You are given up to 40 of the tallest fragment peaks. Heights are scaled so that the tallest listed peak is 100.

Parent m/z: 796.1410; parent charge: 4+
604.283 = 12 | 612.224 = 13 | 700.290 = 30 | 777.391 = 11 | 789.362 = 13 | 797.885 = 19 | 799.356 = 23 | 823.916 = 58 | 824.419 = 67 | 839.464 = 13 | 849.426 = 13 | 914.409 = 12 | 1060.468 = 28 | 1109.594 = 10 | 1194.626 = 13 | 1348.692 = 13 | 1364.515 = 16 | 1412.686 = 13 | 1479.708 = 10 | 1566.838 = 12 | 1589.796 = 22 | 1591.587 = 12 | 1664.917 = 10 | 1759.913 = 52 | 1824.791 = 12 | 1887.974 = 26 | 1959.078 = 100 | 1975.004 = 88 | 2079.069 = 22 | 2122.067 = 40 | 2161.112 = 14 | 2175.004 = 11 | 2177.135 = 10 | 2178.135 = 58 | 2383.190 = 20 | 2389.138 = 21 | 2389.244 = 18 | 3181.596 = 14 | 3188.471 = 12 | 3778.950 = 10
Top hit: QENQEAVGGFFSQIGELYVVHHLW[Dioxidation]AYK
Probability correct: 35%
Precursor neutral mass: 3180.535 Da
Marked peaks: 612.224: b5-NH3, 700.290: b6, 799.356: b7, 823.916: y13++, 824.419: y13++ 13C, 849.426: y6, 1060.468: b10, 1589.796: y12, 1759.913: y14, 1887.974: y15, 1975.004: y16, 2122.067: y17, 2383.190: y20

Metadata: The sample was obtained from Mus musculus. Experimental condition: treatment: proximity-dependent biotinylation of Lima1 interactors; extract: anti-biotin antibody enrichment of biotinylated peptides. Cleaved with trypsin. The spectra were recorded on timsTOF Pro. Fragments with a clear isotope pattern were recalculated as singly charged ions.